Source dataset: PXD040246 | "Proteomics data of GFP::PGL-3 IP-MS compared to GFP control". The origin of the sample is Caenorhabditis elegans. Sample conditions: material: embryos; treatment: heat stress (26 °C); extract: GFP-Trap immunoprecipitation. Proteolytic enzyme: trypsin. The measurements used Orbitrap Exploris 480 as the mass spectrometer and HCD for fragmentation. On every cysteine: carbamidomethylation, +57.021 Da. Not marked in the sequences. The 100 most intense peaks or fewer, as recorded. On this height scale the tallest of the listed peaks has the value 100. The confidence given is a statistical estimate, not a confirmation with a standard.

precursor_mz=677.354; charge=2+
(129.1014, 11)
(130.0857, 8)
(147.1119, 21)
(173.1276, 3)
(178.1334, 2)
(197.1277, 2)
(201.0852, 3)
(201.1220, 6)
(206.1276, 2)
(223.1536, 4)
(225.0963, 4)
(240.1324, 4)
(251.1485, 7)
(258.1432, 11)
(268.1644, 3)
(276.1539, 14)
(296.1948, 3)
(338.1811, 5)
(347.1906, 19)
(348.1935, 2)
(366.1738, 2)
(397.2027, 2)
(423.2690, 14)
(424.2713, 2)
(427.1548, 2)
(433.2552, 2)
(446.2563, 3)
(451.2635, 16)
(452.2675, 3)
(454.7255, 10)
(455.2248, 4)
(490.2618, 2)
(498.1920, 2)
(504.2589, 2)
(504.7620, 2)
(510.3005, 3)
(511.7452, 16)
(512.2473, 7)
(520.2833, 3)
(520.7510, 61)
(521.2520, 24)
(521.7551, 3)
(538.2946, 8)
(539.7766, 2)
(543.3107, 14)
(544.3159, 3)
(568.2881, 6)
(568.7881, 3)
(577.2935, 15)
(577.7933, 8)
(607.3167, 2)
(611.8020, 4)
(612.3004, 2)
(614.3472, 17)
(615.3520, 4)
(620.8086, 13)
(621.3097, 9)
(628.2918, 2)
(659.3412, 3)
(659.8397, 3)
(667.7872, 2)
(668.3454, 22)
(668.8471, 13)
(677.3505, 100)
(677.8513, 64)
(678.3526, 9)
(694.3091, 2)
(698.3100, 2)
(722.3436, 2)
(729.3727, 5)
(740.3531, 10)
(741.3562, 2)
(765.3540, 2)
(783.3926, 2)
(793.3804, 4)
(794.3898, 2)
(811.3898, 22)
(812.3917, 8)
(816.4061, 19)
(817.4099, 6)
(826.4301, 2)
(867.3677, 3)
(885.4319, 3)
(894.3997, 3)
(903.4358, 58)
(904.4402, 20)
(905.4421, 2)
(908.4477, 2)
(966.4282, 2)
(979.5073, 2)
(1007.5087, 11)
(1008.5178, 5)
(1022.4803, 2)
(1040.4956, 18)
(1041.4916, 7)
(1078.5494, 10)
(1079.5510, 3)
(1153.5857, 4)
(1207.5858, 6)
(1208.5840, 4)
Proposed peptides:
#1 LSLHSSDAPVAEK | 0.99
Molecular formula: C58H96N16O21; Theoretical neutral mass: 1352.6936 Da; Cleavages seen: 12 of 12; Precursor neutral mass: 1352.693 Da; Order not shown by the fragments: none
Peak assignments:
* 129.1014 = y1-H2O
* 130.0857 = y1-NH3
* 147.1119 = y1
* 173.1276 = a2
* 197.1277 = int(PV)
* 201.0852 = int(AE)
* 201.1220 = b2
* 223.1536 = int(LH-CO)
* 225.0963 = int(HS)
* 251.1485 = int(LH)
* 258.1432 = y2-H2O
* 268.1644 = int(APV)
* 276.1539 = y2
* 296.1948 = b3-H2O
* 338.1811 = int(SLH)
* 347.1906 = y3
* 348.1935 = y3 iso1
* 397.2027 = int(PVAE)
* 423.2690 = a4
* 424.2713 = a4 iso1
* 427.1548 = int(HSSD)
* 433.2552 = b4-H2O
* 446.2563 = y4
* 451.2635 = b4
* 452.2675 = b4 iso1
* 454.7255 = b9++
* 455.2248 = b9++ iso1
* 504.2589 = b10++
* 504.7620 = b10++ iso1
* 510.3005 = a5
* 511.7452 = y10-H2O++
* 512.2473 = y10-H2O++ iso1
* 520.2833 = b5-H2O
* 520.7510 = y10++
* 521.2520 = y10++ iso1
* 521.7551 = y10++ iso2
* 538.2946 = b5
* 539.7766 = b11++
* 543.3107 = y5
* 544.3159 = y5 iso1
* 568.2881 = y11-H2O++
* 568.7881 = y11-H2O++ iso1
* 577.2935 = y11++
* 577.7933 = y11++ iso1
* 607.3167 = b6-H2O
* 611.8020 = y12-H2O++
* 612.3004 = y12-H2O++ iso1
* 614.3472 = y6
* 615.3520 = y6 iso1
* 620.8086 = y12++
* 621.3097 = y12++ iso1
* 668.3454 = prec-H2O++
* 668.8471 = prec-H2O++ iso1
* 677.3505 = prec++
* 677.8513 = prec++ iso1
* 678.3526 = prec++ iso2
* 722.3436 = b7-H2O
* 729.3727 = y7
* 740.3531 = b7
* 741.3562 = b7 iso1
* 783.3926 = a8
* 793.3804 = b8-H2O
* 794.3898 = b8-H2O iso1
* 811.3898 = b8
* 812.3917 = b8 iso1
* 816.4061 = y8
* 817.4099 = y8 iso1
* 885.4319 = y9-H2O
* 903.4358 = y9
* 904.4402 = y9 iso1
* 905.4421 = y9 iso2
* 908.4477 = b9
* 1007.5087 = b10
* 1008.5178 = b10 iso1
* 1022.4803 = y10-H2O
* 1040.4956 = y10
* 1041.4916 = y10 iso1
* 1078.5494 = b11
* 1079.5510 = b11 iso1
* 1153.5857 = y11
* 1207.5858 = b12
* 1208.5840 = b12 iso1